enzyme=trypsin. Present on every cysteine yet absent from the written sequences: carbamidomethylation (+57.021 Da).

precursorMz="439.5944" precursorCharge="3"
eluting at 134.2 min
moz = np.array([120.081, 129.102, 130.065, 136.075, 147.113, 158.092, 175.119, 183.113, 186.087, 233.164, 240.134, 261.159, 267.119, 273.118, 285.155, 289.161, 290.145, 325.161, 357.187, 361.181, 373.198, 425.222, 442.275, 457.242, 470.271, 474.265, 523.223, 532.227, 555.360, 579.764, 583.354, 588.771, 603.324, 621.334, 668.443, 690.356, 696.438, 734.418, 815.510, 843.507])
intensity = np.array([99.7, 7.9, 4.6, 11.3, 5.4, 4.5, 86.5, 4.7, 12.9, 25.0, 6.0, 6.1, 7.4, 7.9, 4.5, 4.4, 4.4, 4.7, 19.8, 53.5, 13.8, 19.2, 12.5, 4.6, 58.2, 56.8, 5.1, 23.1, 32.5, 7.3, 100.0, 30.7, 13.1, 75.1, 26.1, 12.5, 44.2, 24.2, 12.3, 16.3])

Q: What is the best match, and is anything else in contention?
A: RAELLLFLADR, near certain

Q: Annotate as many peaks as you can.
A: 120.081 -> Imm-F, 158.092 -> y1-NH3, 175.119 -> y1, 233.164 -> int LF-CO, 261.159 -> int LF, 273.118 -> y2-NH3, 290.145 -> y2, 357.187 -> b3, 361.181 -> y3, 442.275 -> a4, 457.242 -> y4-NH3, 470.271 -> b4, 474.265 -> y4, 555.360 -> a5, 583.354 -> b5, 603.324 -> y5-H2O, 621.334 -> y5, 668.443 -> a6, 696.438 -> b6, 734.418 -> y6, 815.510 -> a7, 843.507 -> b7